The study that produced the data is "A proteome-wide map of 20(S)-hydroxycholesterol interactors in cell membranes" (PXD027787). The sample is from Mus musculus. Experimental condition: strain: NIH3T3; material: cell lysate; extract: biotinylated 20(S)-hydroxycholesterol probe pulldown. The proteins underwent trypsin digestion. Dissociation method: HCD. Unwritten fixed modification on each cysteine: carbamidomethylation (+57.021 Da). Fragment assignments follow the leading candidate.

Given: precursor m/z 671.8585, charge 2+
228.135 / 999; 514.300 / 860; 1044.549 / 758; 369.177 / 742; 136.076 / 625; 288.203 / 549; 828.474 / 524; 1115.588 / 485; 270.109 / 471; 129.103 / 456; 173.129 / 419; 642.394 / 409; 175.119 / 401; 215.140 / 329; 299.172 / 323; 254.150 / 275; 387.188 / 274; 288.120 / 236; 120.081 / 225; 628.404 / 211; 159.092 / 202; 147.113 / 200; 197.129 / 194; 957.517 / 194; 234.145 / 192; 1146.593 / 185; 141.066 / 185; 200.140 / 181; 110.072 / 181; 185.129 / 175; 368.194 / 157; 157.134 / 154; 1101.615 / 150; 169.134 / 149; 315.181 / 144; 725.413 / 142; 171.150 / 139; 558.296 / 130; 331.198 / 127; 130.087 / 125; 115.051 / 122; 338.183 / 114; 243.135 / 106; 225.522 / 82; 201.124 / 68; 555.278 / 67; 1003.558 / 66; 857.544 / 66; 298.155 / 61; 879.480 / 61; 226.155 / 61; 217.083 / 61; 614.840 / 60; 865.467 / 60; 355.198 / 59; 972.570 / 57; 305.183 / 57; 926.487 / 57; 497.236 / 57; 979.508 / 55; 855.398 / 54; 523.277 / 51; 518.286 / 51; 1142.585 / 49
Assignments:
y1: 175.12
y2: 288.20
y4: 514.30
y5: 642.39
y6: 828.47
y7: 957.52
y8: 1044.55
y9: 1115.59
y9^2+: 558.30
y10^2+: 614.84
b1: 115.05
b2: 228.14
b3: 299.17
b4-18: 368.19
b5-18: 497.24
a2: 200.14
int. LA-28: 157.13
int. LA: 185.13
int. EI-28: 215.14
int. SE: 217.08
int. KP: 226.16
int. EI: 243.14
int. ASE-18: 270.11
int. ASE: 288.12
int. WK: 315.18
int. KPE: 355.20
immonium W: 159.09
Proposed peptide: (+43.01)-ALASEWKPEIR (85%)
Modified residues: carbamylation on the N-terminus; Mass error: -1.2 ppm; Explained intensity: 57%; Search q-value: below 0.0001; Protein: Neural cell adhesion molecule 1 (Ncam1, P13595); Residues: 641-651; Organism: Mus musculus; Observed mass: 1341.702 Da; Order not fixed by the main ion series: P8-E9